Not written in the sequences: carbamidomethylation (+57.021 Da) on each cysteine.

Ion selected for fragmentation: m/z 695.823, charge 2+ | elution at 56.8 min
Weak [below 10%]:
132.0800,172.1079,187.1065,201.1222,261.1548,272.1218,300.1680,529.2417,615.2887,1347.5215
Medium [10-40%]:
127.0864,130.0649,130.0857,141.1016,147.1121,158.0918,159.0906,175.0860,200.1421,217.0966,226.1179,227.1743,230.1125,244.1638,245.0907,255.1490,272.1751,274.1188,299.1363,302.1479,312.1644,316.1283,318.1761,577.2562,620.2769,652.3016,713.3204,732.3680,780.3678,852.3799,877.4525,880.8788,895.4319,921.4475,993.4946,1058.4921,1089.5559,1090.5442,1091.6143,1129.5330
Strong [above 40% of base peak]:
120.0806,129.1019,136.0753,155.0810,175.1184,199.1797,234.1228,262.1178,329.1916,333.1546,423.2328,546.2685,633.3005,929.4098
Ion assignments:
120.0806 → immonium F
129.1019 → y1-H2O
130.0857 → y1-NH3
136.0753 → immonium Y
147.1121 → y1
187.1065 → internal-VS
234.1228 → a2
245.0907 → b2-NH3
261.1548 → y2
262.1178 → b2
300.1680 → y3-H2O
316.1283 → b3-NH3
318.1761 → y3
333.1546 → b3
529.2417 → y5-NH3
546.2685 → y5
615.2887 → y6-H2O
633.3005 → y6
732.3680 → y7
895.4319 → y8
1058.4921 → y9
1129.5330 → y10
First choice: NFAYYVSPMGNK
Conf.: firm
Modified residues: none; Calculated monoisotopic mass: 1389.6387 Da; Backbone bonds with an ion: 9 of 11; Organism: Mus musculus

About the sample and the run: Sampled organism(s): Mus musculus. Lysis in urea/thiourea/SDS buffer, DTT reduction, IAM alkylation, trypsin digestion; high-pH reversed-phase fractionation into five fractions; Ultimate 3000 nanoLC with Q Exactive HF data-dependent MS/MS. Conditions of this sample: material: male germ cells; fraction: fraction 5. Digestion enzyme: trypsin. Instrument and fragmentation method: Q Exactive HF, HCD.